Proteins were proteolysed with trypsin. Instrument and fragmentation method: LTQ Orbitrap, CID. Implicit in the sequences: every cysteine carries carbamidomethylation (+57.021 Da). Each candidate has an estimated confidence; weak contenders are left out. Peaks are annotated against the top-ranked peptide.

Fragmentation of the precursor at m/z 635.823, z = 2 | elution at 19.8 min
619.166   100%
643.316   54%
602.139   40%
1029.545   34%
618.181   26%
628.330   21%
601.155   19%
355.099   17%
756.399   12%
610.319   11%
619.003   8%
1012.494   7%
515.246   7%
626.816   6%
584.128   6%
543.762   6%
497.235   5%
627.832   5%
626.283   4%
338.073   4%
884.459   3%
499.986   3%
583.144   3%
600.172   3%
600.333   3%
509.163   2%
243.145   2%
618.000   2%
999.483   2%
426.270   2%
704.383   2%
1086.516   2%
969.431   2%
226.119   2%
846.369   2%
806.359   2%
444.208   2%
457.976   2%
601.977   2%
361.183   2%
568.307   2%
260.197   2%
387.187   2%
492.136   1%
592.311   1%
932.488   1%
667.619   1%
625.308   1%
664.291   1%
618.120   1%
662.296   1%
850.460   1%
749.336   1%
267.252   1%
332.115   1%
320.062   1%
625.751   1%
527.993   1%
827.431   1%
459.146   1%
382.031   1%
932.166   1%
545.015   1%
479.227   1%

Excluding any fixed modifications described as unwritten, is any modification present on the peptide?
No modification to report.

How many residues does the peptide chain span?
Peptide length = 13 residues.

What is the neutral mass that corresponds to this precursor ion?
By the relation M = (m/z − 1.00728) × 2, M is 1269.631 Da.

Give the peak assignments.
* 361.183 = y3 +EGR
* 643.316 = y6 +PAN
* 756.399 = y7 +L
* 827.431 = y8 +A
* 884.459 = y9 +G
* 999.483 = y10 +D
* 1086.516 = y11 +S
* 543.762 = y11^2+
* 387.187 = b4
* 444.208 = b5 +G
* 515.246 = b6 +A
* 628.330 = b7 +L
* 625.308 = y6-18
* 626.283 = y6-17
* 497.235 = b6-18
* 610.319 = b7-18
* 600.333 = a7
* 626.816 = precursor-18^2+

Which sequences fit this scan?
AISDGALPANEGR (99%)

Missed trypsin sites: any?
Count: 0.